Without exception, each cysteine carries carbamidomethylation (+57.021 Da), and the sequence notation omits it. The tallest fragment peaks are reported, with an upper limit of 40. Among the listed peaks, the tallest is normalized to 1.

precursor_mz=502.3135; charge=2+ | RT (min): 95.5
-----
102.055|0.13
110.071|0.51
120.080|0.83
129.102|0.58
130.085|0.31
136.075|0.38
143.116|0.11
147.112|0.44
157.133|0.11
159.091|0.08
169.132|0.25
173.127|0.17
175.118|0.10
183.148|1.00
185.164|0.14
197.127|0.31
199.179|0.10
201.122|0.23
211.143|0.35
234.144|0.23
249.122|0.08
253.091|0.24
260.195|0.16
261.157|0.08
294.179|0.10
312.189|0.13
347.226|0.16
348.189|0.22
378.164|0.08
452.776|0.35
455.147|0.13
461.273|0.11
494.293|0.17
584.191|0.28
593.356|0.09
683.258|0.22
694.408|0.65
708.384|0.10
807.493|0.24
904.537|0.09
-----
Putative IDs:
  VPITVFLSK 99%
Monoisotopic mass: 1002.6114 Da; Mass error: +1.1 ppm; Intensity explained: 70%; Bonds covered: 8 of 8; From protein: Proteasome assembly chaperone 4 (DASC09_040970, A0AAV5QQL4); Order not shown by the fragments: none
Annotated peaks: 120.080 Imm-F, 129.102 y1-H2O, 130.085 y1-NH3, 147.112 y1, 169.132 a2, 173.127 internal TV-CO, 183.148 internal PI-CO, 197.127 b2, 201.122 internal TV, 211.143 internal PI, 234.144 y2, 261.157 internal FL, 294.179 internal PIT-H2O, 312.189 internal PIT, 347.226 y3, 348.189 internal TVF, 452.776 y8++, 461.273 internal ITVF, 494.293 y4, 593.356 y5, 694.408 y6, 807.493 y7, 904.537 y8

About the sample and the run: Enzyme used for proteolysis: trypsin. For these measurements the instrument was Q Exactive and fragmentation was done by HCD.